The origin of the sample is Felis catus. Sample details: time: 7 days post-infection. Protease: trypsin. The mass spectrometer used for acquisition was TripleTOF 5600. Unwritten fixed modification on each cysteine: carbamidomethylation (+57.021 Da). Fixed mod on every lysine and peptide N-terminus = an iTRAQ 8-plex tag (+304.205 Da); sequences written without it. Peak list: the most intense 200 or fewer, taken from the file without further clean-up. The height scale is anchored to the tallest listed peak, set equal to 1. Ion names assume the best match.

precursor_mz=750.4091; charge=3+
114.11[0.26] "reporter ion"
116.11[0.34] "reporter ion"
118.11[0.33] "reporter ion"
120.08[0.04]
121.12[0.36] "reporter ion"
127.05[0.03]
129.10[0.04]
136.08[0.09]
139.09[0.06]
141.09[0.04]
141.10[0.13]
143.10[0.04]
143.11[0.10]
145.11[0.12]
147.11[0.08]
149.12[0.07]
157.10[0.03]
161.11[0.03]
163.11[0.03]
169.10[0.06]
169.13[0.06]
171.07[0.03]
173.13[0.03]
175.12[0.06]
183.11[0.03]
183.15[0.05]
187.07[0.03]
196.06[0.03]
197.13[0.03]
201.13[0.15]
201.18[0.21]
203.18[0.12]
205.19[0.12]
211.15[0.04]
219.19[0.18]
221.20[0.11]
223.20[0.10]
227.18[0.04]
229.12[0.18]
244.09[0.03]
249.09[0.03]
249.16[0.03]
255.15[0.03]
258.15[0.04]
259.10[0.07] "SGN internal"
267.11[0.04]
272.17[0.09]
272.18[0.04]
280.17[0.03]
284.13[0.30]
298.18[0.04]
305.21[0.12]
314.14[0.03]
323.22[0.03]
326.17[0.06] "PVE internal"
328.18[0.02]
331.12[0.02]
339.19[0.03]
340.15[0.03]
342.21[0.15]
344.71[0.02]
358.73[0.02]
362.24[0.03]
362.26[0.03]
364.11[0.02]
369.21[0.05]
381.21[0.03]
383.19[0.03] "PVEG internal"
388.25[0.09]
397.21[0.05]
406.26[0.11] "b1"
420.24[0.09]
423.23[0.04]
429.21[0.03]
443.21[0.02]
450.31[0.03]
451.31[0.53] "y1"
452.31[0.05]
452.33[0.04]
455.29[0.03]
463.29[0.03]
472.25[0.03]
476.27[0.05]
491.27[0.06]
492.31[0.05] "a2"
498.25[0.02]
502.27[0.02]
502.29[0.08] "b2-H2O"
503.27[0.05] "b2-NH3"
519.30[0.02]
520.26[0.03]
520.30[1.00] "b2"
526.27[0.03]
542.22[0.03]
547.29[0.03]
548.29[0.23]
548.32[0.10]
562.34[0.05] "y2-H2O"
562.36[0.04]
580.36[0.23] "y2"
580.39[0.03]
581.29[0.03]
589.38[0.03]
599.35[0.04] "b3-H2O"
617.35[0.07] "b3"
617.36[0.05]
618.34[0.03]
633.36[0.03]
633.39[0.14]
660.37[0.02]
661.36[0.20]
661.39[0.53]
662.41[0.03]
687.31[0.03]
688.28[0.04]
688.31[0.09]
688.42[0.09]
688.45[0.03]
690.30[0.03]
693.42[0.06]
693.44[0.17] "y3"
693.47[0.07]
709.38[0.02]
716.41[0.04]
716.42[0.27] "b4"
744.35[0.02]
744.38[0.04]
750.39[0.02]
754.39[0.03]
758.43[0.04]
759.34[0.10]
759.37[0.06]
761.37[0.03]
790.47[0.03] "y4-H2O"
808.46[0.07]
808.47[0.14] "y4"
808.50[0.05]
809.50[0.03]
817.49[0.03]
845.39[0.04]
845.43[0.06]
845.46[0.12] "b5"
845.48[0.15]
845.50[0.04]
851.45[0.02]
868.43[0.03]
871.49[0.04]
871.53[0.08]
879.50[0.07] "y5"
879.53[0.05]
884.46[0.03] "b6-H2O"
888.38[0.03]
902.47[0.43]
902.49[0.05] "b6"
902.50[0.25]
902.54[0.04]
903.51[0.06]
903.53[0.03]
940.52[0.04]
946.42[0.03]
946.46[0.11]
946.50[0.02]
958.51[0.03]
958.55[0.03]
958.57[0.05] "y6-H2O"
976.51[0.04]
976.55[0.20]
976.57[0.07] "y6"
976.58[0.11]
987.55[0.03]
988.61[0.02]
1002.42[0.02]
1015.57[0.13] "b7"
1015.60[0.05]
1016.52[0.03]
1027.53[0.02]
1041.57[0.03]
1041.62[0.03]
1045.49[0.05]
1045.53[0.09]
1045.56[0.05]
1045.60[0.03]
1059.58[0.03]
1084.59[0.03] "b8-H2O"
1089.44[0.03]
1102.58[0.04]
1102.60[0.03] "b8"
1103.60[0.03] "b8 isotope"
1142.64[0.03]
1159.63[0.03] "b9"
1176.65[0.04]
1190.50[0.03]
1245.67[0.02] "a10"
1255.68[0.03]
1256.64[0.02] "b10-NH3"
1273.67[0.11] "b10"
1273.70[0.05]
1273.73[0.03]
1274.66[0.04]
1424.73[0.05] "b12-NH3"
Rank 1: TNPVEGLSGNPADLEK (0.99)
Mods: only the fixed ones
Formula: C83[13C]14H161N25[15N]2O33
Backbone bonds with an ion: 15 of 15
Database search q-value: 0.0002
From protein: Calcium-transporting ATPase (ATP2B4, A0ABI7YRU4)
Order taken from the database: none